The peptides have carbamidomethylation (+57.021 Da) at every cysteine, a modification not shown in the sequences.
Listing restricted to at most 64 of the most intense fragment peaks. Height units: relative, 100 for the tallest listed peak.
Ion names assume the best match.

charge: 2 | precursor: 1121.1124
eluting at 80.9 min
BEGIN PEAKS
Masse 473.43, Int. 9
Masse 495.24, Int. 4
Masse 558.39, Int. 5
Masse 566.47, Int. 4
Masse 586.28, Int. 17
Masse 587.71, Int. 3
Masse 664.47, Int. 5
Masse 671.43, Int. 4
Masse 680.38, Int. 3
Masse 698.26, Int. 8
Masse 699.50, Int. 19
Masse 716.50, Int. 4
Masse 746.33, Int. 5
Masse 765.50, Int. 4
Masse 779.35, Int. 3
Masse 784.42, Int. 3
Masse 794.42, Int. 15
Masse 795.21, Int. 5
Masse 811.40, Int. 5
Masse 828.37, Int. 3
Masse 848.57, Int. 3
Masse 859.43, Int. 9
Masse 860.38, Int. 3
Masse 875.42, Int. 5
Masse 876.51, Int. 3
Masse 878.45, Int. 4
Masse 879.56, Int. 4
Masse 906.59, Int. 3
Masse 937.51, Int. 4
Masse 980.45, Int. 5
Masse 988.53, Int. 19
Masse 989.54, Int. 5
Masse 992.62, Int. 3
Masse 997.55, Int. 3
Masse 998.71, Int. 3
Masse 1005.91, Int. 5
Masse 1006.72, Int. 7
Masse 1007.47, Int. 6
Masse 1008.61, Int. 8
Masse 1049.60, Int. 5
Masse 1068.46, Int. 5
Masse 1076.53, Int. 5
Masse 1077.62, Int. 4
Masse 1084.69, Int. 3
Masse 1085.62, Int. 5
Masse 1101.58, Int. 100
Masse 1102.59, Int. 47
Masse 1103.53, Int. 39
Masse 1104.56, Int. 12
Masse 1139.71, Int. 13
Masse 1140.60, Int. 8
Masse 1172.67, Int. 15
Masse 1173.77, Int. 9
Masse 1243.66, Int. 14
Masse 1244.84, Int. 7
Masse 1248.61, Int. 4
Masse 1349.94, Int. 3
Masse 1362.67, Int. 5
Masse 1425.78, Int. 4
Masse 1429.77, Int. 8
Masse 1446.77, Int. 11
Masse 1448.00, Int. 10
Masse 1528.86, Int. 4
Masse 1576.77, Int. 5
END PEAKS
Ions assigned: 794.42 = y7; 1101.58 = y10 +PPL; 1172.67 = y11 +A; 1243.66 = y12 +A; 1429.77 = y14 +SV; 1528.86 = y15 +V; 811.40 = b8; 997.55 = b10 +SV; 1068.46 = b11 +A; 1139.71 = b12 +A; 1446.77 = b15 +PPL; 680.38 = y6-NH3; 1102.59 = y10 isotope; 1140.60 = b12 isotope; 1173.77 = y11 isotope; 1244.84 = y12 isotope
Plausible peptides:
#1 LAAMPEVVSVAAPPLPEQPAPR as its M+1 isotope [0.85]
Calculated monoisotopic mass: 2239.2035 Da
Intensity explained: 46%
Protein: Cell division protein FtsK (MXAN_5187, Q1D1Y3)
Measured neutral mass: 2240.210 Da (M+1 peak)
Order not fixed by the main ion series: L1-V7, S9-V10, P13-L15, P16-R22

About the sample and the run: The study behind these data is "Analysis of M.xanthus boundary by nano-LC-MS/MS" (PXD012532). Organism of origin: Myxococcus xanthus DK 1622. Proteomics of Myxococcus xanthus colony boundaries formed between wild-type DK1622 and the incompatible immunity mutant ΔMXAN_0049 on agar plates. Cells from the boundary zone are compared with cells from non-boundary interaction zones (DK1622 against DK1622 and ΔMXAN_0049 against ΔMXAN_0049), with three biological replicates each. Recorded for this sample: strain: DK1622; material: colony cells from interaction zone; medium: CTT agar (1.5%); pairing: wild type with wild type (non-boundary); genotype: wild type. Protein cleavage by trypsin. These are CID spectra acquired on LTQ Orbitrap Velos. MS2 resolution: low (0.5 m/z tolerance).